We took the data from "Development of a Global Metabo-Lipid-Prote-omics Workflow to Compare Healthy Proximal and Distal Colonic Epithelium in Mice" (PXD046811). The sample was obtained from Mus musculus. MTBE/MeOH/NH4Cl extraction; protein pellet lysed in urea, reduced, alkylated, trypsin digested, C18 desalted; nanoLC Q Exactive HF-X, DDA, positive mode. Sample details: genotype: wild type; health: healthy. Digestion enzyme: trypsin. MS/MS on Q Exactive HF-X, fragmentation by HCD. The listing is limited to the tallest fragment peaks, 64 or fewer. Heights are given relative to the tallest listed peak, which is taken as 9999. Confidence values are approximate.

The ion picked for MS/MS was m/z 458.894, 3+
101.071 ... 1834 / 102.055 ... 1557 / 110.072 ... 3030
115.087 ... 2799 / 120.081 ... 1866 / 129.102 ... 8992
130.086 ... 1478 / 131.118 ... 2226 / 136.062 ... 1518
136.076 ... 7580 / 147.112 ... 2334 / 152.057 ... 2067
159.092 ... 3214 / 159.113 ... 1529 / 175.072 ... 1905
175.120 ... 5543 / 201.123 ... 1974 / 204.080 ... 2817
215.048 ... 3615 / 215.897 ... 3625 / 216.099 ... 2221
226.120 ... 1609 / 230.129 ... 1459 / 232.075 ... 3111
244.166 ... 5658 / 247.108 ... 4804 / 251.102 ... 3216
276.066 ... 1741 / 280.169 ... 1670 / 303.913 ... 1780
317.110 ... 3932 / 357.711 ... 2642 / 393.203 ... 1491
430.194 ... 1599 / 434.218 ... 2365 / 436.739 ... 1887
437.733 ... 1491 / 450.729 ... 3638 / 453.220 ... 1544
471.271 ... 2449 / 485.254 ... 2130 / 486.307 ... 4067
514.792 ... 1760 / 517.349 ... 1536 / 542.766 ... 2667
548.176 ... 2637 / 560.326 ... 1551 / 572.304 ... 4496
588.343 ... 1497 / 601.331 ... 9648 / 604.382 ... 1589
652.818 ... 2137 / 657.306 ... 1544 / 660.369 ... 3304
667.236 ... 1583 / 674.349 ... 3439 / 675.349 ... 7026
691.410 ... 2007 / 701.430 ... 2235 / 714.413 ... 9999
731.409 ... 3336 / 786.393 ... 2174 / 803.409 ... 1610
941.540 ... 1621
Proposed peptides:
1. AC(cam)DSGGILDNKPK, probability 99%
Molecular formula: C56H95N17O21S; Matched intensity: 37%; Taxon: Mus musculus; Measured neutral mass: 1373.660 Da
Identified fragments: 129.102 (y1-H2O) | 130.086 (y1-NH3) | 147.112 (y1) | 204.080 (a2) | 232.075 (b2) | 244.166 (y2) | 317.110 (int(DSGG)) | 357.711 (y6^2) | 453.220 (p-NH3^3) | 471.271 (y9^2) | 486.307 (y4) | 514.792 (y10^2) | 548.176 (b6) | 572.304 (y11^2) | 601.331 (y5) | 714.413 (y6) | 941.540 (y9)